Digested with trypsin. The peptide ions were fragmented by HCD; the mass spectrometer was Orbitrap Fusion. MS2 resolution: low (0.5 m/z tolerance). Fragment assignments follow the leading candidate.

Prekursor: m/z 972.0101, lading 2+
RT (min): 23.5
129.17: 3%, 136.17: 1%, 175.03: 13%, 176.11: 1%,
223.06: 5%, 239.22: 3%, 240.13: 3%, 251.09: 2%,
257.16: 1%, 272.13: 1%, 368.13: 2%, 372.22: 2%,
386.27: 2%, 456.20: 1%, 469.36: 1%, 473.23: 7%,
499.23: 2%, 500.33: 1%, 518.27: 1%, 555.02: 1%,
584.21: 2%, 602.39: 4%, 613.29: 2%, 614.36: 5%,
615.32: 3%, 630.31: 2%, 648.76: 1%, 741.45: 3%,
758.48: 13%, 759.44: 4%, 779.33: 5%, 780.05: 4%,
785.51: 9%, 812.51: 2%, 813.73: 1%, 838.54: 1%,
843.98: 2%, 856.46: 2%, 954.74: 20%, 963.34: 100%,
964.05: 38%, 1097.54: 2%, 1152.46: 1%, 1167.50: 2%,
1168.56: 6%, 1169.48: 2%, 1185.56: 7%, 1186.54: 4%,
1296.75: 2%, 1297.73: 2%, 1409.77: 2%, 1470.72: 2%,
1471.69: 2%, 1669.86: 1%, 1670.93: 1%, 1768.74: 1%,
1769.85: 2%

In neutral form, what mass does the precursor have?
1942.006 Da [(m/z − 1.00728) × 2].

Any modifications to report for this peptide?
No, none.

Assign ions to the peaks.
prec-H2O^2	963.34
y_6 or b_6	758.48
y_1	175.03
y_4	473.23
y_13^2	779.33
b_2-H2O	239.22
y_7-NH3	856.46
y_11-NH3 M+1	1297.73
y_11-NH3	1296.75
b_3-H2O	368.13
b_12	1470.72
b_12 M+1	1471.69

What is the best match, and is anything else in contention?
QKEMLQAQLDREAQVR (high, 99%)

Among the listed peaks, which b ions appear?
b12.

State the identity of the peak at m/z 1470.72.
Ion b_12 is the peak at m/z 1470.72: the first 12 residues (QKEMLQAQLDRE), charge 1+.

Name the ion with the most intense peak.
At m/z 963.34 the ion is prec-H2O^2, which denotes the whole peptide after loss of water.